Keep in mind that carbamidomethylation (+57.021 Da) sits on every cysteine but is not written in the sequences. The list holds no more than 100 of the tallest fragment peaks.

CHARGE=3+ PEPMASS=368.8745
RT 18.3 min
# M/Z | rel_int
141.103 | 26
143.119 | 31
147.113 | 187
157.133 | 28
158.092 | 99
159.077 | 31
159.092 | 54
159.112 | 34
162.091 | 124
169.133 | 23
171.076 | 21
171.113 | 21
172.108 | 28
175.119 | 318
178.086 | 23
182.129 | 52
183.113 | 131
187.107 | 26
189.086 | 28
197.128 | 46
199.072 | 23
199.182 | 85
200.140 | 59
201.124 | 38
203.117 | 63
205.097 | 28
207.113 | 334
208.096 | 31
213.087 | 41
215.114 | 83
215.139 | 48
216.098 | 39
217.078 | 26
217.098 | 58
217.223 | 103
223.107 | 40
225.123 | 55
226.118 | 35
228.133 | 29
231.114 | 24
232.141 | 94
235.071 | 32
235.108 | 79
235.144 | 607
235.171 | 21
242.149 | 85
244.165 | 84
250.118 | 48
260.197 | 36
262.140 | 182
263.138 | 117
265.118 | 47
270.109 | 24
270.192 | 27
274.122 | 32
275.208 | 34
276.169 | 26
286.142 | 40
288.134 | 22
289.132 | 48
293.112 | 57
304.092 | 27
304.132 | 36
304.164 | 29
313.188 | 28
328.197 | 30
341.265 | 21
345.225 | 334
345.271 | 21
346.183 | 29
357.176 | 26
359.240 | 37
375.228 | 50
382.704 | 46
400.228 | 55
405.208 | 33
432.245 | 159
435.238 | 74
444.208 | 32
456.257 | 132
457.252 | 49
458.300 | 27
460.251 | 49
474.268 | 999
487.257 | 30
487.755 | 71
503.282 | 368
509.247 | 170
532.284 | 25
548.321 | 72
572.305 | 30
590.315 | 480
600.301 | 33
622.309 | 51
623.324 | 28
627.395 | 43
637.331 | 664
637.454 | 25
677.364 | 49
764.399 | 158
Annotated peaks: 147.113 [y1], 275.208 [y2], 435.238 [y3], 548.321 [y4], 677.364 [y5], 764.399 [y6], 382.704 [y6^2], 242.149 [b2], 487.257 [y8-H2O^2], 487.755 [y8-NH3^2], 225.123 [b2-NH3]
First choice: IQVSELCKK (90%)
Modified residues: only the fixed ones
Calculated mass: 1103.6009 Da
Bond coverage: 7 of 8
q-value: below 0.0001
Order taken from the database: I1-Q2

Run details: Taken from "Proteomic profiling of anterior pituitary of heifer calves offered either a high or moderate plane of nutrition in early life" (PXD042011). Sample: Bos taurus. The sample: material: anterior pituitary; time: 21 weeks of age. The peptides result from digestion with trypsin. Data were collected with HCD fragmentation on Q Exactive HF.